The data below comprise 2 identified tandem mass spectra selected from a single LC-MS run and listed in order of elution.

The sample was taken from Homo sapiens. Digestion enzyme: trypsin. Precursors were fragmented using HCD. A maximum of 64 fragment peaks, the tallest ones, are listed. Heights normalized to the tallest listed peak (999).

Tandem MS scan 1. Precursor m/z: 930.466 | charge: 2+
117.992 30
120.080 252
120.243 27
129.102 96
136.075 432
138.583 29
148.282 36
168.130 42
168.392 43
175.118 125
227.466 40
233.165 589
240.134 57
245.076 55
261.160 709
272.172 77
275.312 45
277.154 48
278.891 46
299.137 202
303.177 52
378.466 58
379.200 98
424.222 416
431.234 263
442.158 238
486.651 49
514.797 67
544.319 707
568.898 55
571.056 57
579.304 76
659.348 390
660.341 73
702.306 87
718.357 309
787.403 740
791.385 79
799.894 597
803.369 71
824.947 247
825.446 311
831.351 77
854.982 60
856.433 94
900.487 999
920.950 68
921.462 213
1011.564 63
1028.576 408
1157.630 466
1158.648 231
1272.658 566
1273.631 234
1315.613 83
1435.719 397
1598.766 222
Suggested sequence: [+43.0058]-FHEFVEKLQDIQQR - 90%
PTMs: carbamylation on the N-terminus
Taxon: Homo sapiens
Assigned peaks: 900.487: y7+, 787.403: y6+, 544.319: y4+, 1157.630: y9+, 1028.576: y8+, 659.348: y5+, 431.234: y3+, 120.080: imm(F), 921.462: prec-H2O++, 175.118: y1+, 514.797: y8++, 1011.564: y8-NH3+, 303.177: y2+

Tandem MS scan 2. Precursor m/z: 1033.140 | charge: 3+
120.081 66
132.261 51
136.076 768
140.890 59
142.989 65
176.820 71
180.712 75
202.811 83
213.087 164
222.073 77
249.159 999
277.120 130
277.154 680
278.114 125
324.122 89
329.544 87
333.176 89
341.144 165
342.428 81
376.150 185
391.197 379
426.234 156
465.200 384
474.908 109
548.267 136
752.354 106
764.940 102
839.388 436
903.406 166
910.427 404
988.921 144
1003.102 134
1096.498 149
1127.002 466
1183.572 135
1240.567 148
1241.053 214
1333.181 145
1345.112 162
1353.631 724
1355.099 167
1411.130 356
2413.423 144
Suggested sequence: LYNPENIYLSEHGGGAGNNWASGFSQGEK picked at isotope +1 - 90%
PTMs: none
Assigned peaks: 249.159: a2+, 136.076: imm(Y), 277.154: b2+, 1127.002: y22++, 839.388: y8+, 910.427: y9+, 391.197: b3+, 1411.130: b27++, 341.144: NPE internal, 1345.112: y26-NH3++, 1096.498: y10+, 1240.567: y24++, 988.921: y20++, 548.267: y5+, 278.114: YN internal, 752.354: y7+, 333.176: y3+, 120.081: imm(F)